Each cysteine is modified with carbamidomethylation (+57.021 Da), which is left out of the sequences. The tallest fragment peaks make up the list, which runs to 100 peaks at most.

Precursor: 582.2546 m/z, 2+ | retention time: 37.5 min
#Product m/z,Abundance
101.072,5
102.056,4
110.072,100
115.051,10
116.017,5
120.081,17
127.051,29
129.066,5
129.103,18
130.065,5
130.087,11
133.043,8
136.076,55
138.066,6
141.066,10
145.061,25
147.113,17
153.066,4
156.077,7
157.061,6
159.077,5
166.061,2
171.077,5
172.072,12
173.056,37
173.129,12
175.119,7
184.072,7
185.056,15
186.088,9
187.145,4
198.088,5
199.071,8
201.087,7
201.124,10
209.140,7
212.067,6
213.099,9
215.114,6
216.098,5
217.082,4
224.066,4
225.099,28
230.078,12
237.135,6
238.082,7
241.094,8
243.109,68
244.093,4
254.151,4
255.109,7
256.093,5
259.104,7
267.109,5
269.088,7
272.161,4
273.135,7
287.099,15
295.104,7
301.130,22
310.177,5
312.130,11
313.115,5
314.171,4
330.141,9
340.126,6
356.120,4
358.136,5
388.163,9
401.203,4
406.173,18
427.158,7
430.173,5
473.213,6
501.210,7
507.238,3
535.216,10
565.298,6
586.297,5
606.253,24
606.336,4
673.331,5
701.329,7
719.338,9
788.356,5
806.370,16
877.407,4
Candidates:
* DGGGASLAEYHS: very high, 99%
Mods: none; Chemical formula: C48H70N14O20; Error: +4.8 ppm; Intensity explained: 67%; Bonds covered: 9 of 11; Taxon: Equus caballus; Observed mass: 1162.495 Da; Order not shown by the fragments: D1-G2, H11-S12
Peak labels:
- y(2), 243.109
- y(3), 406.173
- y(4), 535.216
- y(5), 606.253
- y(6), 719.338
- y(7), 806.370
- y(8), 877.407
- b(2), 173.056
- b(3), 230.078
- b(4), 287.099
- b(5), 358.136
- y(2)-H2O, 225.099
- y(3)-H2O, 388.163
- y(6)-H2O, 701.329
- y(7)-H2O, 788.356
- b(3)-H2O, 212.067
- b(4)-H2O, 269.088
- b(5)-H2O, 340.126
- b(6)-H2O, 427.158
- a(2), 145.061
- a(4), 259.104
- a(5), 330.141
- int(GA-CO), 101.072
- int(GG), 115.051
- int(GA), 129.066
- int(AS-H2O), 141.066
- int(AS), 159.077
- int(GGG), 172.072
- int(SL-CO), 173.129
- int(GGA), 186.088
- int(GAS-H2O), 198.088
- int(AE), 201.087
- int(SL), 201.124
- int(GAS), 216.098
- int(ASL-H2O), 254.151
- int(ASL), 272.161
- int(YH-CO), 273.135
- int(YH), 301.130
- int(LAE), 314.171
- int(SLAE), 401.203
- int(EYH), 430.173
- int(AEYH), 501.210
- imm(E), 102.056
- imm(H), 110.072
- imm(Y), 136.076

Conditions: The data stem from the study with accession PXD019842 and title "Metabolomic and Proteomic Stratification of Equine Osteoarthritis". Sample species: Equus caballus. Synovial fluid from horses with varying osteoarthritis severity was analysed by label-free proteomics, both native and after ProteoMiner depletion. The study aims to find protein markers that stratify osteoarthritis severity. The sample: material: synovial fluid; extract: ProteoMiner depleted. Digestion of the proteins employed trypsin. Which instrument? Q Exactive.